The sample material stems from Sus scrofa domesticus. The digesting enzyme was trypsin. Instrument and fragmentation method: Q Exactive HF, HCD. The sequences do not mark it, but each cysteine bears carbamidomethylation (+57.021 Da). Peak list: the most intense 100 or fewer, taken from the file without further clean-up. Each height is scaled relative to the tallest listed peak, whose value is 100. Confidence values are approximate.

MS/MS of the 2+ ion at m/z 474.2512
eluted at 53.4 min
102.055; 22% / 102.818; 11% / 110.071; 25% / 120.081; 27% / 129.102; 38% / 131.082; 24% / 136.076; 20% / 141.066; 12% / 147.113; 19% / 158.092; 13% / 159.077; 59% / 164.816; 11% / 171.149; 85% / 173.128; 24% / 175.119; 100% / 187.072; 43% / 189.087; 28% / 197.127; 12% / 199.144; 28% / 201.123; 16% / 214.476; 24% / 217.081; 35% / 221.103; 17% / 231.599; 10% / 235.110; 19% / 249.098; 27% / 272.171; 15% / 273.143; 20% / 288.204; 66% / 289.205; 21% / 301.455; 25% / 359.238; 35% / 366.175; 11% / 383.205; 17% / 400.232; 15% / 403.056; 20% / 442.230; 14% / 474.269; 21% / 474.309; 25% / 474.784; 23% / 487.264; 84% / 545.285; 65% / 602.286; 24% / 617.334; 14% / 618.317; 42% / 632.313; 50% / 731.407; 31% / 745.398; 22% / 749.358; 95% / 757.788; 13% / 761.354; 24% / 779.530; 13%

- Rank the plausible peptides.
  VVFDSPQR
Assignment confidence: 99%
Lower-ranked matches: none

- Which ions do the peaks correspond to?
    175.119 y1
  400.232 y3
  487.264 y4
  602.286 y5
  749.358 y6
  199.144 b2
  158.092 y1-NH3
  383.205 y3-NH3
  366.175 y6-H2O²⁺
  171.149 a2
  120.081 F immonium